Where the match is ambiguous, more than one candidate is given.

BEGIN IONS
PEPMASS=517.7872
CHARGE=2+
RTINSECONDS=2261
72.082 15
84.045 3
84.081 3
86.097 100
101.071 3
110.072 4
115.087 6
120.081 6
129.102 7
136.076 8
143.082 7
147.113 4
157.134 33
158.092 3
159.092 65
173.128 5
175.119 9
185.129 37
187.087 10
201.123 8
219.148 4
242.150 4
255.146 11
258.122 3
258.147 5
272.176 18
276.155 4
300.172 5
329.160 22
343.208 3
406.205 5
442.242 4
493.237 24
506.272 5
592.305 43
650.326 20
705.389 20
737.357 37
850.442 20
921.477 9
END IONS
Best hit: LALSGSYAPR - 0.99
Mods: none | Formula: C46H75N13O14 | Calculated monoisotopic mass: 1033.5556 Da | Precursor error: +4.1 ppm | From protein: Rhs element Vgr family protein (MXAN_5573, Q1D0W1) | Organism: Myxococcus xanthus
Peak identities: 86.097 L/I immonium; 136.076 Y immonium; 157.134 a2; 158.092 y1-NH3; 173.128 LS-CO internal; 175.119 y1; 185.129 b2; 201.123 LS internal; 255.146 y2-NH3; 258.147 LSG internal; 343.208 y3; 506.272 y4; 650.326 y6; 737.357 y7; 850.442 y8; 921.477 y9

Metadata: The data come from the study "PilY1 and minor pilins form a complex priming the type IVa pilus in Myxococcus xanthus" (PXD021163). The sample originates from Myxococcus xanthus DK 1622. Sample details: strain: DK1622 derivative. enzyme=trypsin. The mass spectrometer used for acquisition was Q Exactive.